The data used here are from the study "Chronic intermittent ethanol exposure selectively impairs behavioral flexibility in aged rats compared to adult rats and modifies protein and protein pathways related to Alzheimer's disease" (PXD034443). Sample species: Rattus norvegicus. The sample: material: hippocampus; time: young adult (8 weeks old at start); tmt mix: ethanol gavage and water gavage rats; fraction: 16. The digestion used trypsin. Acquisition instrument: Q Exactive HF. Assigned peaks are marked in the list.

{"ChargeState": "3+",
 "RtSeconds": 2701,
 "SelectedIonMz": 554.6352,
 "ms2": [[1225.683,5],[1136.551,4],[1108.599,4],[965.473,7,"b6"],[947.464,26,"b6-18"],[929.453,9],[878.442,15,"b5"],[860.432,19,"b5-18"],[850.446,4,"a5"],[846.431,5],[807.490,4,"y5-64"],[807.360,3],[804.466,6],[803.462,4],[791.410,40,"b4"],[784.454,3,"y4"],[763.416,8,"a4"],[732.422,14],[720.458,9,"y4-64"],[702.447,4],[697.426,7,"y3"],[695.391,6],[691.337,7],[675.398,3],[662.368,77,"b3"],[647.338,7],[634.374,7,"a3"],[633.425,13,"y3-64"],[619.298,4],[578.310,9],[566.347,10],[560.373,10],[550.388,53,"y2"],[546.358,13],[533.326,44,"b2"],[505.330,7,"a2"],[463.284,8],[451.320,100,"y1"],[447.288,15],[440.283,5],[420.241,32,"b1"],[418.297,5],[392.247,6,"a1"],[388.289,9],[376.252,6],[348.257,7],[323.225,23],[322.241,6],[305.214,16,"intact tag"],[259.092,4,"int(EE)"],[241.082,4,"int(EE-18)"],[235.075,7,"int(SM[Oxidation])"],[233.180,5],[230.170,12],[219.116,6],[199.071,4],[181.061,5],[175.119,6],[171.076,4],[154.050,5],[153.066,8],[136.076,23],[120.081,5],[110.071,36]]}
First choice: [TMTpro]-DIEESSM[Oxidation]VK[TMTpro]
Est. probability: 0.99
PTMs: a TMTpro tag on the N-terminus, oxidation on M7 and a TMTpro tag on K9
Formula: C58[13C]14H122N12[15N]4O25S
Calculated monoisotopic mass: 1660.8839 Da
Error: -0.1 ppm
Intensity explained: 61%
Cleavages seen: 8 of 8
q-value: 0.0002
Protein match: Neurofilament medium polypeptide (Nefm, P12839)
Residues: 208-216
Taxon: Rattus norvegicus
Measured neutral mass: 1660.884 Da
Residues whose order the peaks leave open: none